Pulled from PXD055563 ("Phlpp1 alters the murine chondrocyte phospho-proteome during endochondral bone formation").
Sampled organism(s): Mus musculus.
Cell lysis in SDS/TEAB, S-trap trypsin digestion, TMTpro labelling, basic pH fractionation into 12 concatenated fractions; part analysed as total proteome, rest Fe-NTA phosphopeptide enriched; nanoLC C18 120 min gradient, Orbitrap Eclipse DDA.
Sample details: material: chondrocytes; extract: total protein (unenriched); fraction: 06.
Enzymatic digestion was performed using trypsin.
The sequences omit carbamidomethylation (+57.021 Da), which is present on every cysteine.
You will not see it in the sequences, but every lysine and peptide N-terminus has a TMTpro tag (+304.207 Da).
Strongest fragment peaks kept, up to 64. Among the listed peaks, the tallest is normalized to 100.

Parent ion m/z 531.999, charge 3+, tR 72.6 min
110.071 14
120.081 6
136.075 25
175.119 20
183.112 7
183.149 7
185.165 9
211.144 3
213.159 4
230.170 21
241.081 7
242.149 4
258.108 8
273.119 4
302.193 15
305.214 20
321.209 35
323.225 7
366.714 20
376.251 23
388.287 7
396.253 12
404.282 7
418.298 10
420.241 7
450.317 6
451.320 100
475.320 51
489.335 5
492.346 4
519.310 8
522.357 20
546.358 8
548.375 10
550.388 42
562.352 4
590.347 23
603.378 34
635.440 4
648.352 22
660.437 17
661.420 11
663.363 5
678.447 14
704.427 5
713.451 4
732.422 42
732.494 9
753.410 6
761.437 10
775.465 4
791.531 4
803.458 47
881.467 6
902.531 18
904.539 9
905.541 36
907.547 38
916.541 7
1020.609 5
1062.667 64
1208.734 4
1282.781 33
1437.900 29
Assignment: AVQEAIQVK 99%
Formula: C59[13C]14H126N14[15N]4O20 | Calculated mass: 1592.9747 Da | Matched intensity: 39% | Backbone bonds with an ion: 8 of 8 | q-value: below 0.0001 | Protein match: Serine/threonine-protein kinase SMG1 (Smg1, Q8BKX6) | Position in protein: 2546-2554 | Taxon: Mus musculus | Precursor neutral mass: 1592.975 Da | Residues the ladder does not order: none
Explained peaks: tag ion (305.214), b1+ (376.251), y1+ (451.320), b2+ (475.320), y2+ (550.388), b3+ (603.378), y3-H2O+ (660.437), y3-NH3+ (661.420), y3+ (678.447), a4+ (704.427), b4+ (732.422), a5+ (775.465), y4+ (791.531), b5+ (803.458), b6+ (916.541)